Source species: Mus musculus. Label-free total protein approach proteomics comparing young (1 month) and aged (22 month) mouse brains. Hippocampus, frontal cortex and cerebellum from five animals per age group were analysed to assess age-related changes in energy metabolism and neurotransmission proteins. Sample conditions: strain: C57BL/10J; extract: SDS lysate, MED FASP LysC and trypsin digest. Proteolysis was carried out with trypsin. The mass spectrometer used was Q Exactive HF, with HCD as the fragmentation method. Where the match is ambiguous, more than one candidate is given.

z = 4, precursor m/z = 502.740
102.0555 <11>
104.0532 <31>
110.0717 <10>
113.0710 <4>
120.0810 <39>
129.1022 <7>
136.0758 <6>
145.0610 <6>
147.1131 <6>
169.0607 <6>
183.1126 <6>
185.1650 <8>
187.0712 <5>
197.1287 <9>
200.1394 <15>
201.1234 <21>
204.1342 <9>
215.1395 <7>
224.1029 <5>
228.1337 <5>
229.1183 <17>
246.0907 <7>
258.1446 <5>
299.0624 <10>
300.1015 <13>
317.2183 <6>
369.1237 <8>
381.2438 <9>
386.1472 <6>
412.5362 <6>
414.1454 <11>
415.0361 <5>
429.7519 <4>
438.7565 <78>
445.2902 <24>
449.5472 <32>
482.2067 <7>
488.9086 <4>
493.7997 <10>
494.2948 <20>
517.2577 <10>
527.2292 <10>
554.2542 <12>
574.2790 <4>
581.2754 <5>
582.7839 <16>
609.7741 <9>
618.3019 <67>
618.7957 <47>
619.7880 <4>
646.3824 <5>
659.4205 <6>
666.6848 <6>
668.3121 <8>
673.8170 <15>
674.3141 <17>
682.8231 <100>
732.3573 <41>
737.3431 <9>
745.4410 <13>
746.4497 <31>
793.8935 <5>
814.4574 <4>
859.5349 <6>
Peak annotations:
  147.11 y1
  204.13 y2
  517.26 y9(2+)
  582.78 y10(2+)
  618.30 y11(2+)
  412.54 y11(3+)
  682.82 y12(2+)
  732.36 y13(2+)
  187.07 b2
  129.10 y1-H2O
  673.82 y12-H2O(2+)
  674.31 y12-NH3(2+)
  169.06 b2-H2O
  300.10 b3-H2O
  414.15 b4-H2O
  527.23 b5-H2O
  102.06 a1
  145.06 int GS
  200.14 int NI-CO
  201.12 int VE-CO
  228.13 int NI
  229.12 int VE
  246.09 int MN
  104.05 immonium M
  120.08 immonium F
Proposed sequence: EGMNIVEAMERFGSRN(-17.03)GK
Assignment confidence: 35%
Could also be: anything else (prob. 65%)
Measured neutral mass: 2006.931 Da